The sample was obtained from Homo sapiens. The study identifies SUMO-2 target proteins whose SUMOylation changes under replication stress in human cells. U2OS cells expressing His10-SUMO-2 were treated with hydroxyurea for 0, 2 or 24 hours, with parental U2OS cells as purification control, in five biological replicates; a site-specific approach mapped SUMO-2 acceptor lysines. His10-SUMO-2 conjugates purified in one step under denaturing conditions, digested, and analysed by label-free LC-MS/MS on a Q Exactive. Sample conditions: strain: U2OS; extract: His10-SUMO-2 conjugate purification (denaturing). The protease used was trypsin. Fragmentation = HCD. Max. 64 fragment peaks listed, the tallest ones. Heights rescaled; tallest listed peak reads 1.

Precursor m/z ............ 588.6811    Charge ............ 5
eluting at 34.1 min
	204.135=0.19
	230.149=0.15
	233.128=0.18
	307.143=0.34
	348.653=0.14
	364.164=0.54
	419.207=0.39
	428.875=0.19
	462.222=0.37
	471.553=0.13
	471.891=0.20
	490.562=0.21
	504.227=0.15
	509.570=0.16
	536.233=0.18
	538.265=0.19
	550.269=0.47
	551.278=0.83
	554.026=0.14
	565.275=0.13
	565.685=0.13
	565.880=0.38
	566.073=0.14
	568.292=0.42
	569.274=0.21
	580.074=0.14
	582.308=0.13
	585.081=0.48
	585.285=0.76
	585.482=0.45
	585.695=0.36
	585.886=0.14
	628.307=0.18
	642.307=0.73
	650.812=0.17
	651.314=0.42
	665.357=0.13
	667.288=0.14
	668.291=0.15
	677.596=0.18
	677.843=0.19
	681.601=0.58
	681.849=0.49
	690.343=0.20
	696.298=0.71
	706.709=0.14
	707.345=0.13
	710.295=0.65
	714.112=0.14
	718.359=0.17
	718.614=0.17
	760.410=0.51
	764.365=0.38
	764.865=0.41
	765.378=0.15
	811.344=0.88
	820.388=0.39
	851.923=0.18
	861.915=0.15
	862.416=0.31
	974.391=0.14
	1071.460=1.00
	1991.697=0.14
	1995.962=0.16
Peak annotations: 204.14 y2, 364.16 y3, 550.27 y5, 710.30 y6, 811.34 y7, 974.39 y8, 1071.46 y9, 536.23 y9²⁺, 650.81 y11²⁺, 707.35 y12²⁺, 764.37 y14²⁺, 504.23 b4, 667.29 b5, 642.31 b10²⁺, 471.55 b11³⁺, 490.56 b12³⁺, 509.57 b13³⁺, 820.39 b14²⁺, 565.28 b9-NH3²⁺, 861.92 b15-H2O²⁺, 862.42 b15-NH3²⁺, 585.08 p-H2O⁵⁺, 585.29 p-NH3⁵⁺, 230.15 internal TK, 471.89 b11³⁺+i, 585.48 p-NH3⁵⁺+i, 764.87 y14²⁺+i
Sequence: DRMTYHVRSHEGGITKPYTC(cam)SVC(cam)GK (near certain)
Modified residues: carbamidomethylation on C20 and carbamidomethylation on C23
Elemental formula: C123H195N39O39S3
Species: Homo sapiens
Stretches of unproven order: D1-T4, H6-H10, T15-K16, S21-V22, G24-K25